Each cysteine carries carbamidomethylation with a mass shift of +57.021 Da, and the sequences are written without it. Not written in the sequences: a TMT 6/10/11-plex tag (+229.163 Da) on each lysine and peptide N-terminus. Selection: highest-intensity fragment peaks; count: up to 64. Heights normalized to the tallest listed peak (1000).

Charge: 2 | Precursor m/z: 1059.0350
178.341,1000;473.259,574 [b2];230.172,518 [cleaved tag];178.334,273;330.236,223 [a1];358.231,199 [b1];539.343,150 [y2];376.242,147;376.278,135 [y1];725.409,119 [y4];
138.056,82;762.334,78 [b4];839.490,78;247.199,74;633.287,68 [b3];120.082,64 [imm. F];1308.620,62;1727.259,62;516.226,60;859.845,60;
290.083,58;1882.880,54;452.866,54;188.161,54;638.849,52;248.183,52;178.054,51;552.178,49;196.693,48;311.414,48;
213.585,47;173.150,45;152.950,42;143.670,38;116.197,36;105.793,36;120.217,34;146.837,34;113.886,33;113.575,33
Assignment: QN[+0.9840]CELFEQLGEYK
Confidence: 99%
Molecular formula: C88[13C]8H147N19[15N]2O30S; Monoisotopic mass: 2116.0553 Da; Precursor error: +0.1 ppm; Matched intensity: 43%; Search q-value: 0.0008; From protein: Albumin (ALB, P02768); Residues whose order the peaks leave open: L5-L9, G10-E11

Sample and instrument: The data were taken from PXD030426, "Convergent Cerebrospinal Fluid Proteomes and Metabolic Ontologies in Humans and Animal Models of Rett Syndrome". The study covers Homo sapiens and Rattus norvegicus. Cleavage enzyme: trypsin. Spectra were recorded on Orbitrap Fusion Lumos using HCD fragmentation.